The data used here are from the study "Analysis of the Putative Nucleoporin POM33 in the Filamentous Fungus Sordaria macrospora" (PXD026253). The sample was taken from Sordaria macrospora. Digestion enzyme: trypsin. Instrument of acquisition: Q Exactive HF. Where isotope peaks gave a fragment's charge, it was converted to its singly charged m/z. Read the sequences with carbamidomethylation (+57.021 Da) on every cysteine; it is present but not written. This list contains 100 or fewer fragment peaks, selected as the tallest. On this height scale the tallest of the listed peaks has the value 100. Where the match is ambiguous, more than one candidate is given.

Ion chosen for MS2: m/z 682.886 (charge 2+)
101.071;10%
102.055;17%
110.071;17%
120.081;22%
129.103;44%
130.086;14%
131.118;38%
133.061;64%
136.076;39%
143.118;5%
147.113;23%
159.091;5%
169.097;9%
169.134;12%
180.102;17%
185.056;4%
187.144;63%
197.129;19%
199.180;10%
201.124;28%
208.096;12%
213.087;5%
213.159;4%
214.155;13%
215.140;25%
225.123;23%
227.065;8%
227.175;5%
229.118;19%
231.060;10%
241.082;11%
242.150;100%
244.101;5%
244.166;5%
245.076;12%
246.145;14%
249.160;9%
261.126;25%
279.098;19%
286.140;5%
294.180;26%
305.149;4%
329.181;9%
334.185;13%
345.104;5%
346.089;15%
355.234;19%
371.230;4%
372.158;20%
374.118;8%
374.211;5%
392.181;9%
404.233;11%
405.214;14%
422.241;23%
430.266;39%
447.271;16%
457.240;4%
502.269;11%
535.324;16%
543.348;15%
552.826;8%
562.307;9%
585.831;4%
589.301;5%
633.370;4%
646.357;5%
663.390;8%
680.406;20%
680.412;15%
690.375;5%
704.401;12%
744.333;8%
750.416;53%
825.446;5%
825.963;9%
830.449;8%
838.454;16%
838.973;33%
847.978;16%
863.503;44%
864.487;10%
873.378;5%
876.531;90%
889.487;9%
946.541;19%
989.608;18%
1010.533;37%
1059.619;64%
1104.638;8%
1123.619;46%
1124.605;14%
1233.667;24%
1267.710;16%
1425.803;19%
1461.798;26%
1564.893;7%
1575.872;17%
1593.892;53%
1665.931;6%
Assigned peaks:
y1: 147.113
y2: 294.180
y3: 422.241
y4: 535.324
y5: 663.390
y6: 750.416
y7: 863.503
y8: 1010.533
y9: 1123.619
b2: 242.150
b3: 355.234
b4: 502.269
b7: 830.449
y1-H2O: 129.103
y1-NH3: 130.086
y3-H2O: 404.233
y3-NH3: 405.214
y5-NH3: 646.357
y8-CH4SO: 946.541
y9-CH4SO: 1059.619
y10-H2O: 1233.667
b2-NH3: 225.123
a2: 214.155
int(LSQ): 329.181
int(LM[Oxidation]L): 374.211
int(SQIQ): 457.240
imm. Q: 101.071
imm. F: 120.081
Peptide: IQLM[Oxidation]LSQIQFK
Assignment confidence: 99%
Also possible: none found
Stretches of unproven order: I1-Q2